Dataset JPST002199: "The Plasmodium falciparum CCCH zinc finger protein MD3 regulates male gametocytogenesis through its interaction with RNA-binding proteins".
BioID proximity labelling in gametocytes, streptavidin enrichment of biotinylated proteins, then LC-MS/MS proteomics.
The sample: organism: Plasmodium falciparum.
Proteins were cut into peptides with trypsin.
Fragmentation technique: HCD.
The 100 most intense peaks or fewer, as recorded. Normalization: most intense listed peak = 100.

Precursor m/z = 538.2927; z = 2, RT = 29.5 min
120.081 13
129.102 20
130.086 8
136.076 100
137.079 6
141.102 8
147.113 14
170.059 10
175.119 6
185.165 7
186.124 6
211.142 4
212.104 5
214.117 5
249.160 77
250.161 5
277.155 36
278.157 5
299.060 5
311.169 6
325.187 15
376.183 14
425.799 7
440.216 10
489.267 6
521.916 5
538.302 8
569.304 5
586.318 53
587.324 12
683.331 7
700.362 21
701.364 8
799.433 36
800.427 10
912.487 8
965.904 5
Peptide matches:
#1 YLVNPLNDK, probability 0.99
Mods: none
Precursor mass error: -0.1 ppm
Intensity explained: 84%
Bonds covered: 6 of 8
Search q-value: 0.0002
Precursor neutral mass: 1074.571 Da
Order taken from the database: Y1-L2, N7-D8
Ions assigned: 147.113 -> y(1); 376.183 -> y(3); 489.267 -> y(4); 586.318 -> y(5); 700.362 -> y(6); 799.433 -> y(7); 277.155 -> b(2); 129.102 -> y(1)-H2O; 130.086 -> y(1)-NH3; 683.331 -> y(6)-NH3; 569.304 -> b(5)-H2O; 249.160 -> a(2); 186.124 -> int VN-CO; 211.142 -> int PL; 212.104 -> int NP; 214.117 -> int VN; 311.169 -> int VNP; 325.187 -> int NPL; 440.216 -> int PLND; 136.076 -> imm. Y; 137.079 -> imm. Y M+1; 250.161 -> a(2) M+1; 278.157 -> b(2) M+1; 587.324 -> y(5) M+1; 701.364 -> y(6) M+1